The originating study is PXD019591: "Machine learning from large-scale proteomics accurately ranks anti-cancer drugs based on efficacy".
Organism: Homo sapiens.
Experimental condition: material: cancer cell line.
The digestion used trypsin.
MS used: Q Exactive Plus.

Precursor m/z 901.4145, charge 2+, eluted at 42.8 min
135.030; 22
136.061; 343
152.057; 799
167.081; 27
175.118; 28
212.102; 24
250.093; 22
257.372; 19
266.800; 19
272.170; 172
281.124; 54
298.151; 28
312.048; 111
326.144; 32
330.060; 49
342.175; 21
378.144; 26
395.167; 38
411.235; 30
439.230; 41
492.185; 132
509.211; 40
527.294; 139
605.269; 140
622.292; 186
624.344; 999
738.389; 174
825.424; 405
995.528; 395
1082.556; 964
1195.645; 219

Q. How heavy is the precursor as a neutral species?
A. Take the m/z, subtract 1.00728, multiply what remains by 2, and you get 1800.814 Da.

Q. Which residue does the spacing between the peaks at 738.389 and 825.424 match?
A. With a residue mass of 87.032, serine (S) matches the gap of 87.035.

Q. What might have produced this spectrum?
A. {"NS(ph)PNNISGISNPPGTPR": "near certain, 99%"}

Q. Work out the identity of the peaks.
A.
| m/z | ion |
|---|---|
| 175.118 | y1 |
| 272.170 | y2 |
| 527.294 | y5 |
| 624.344 | y6 |
| 738.389 | y7 |
| 825.424 | y8 |
| 995.528 | y10 |
| 1082.556 | y11 |
| 1195.645 | y12 |
| 281.124 | b3-H3PO4 |
| 395.167 | b4-H3PO4 |
| 509.211 | b5-H3PO4 |
| 622.292 | b6-H3PO4 |
| 212.102 | internal-PN |
| 326.144 | internal-PNN |
| 342.175 | internal-NNI |
| 439.230 | internal-PNNI |

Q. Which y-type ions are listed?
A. y1, y2, y5, y6, y7, y8, y10, y11 and y12.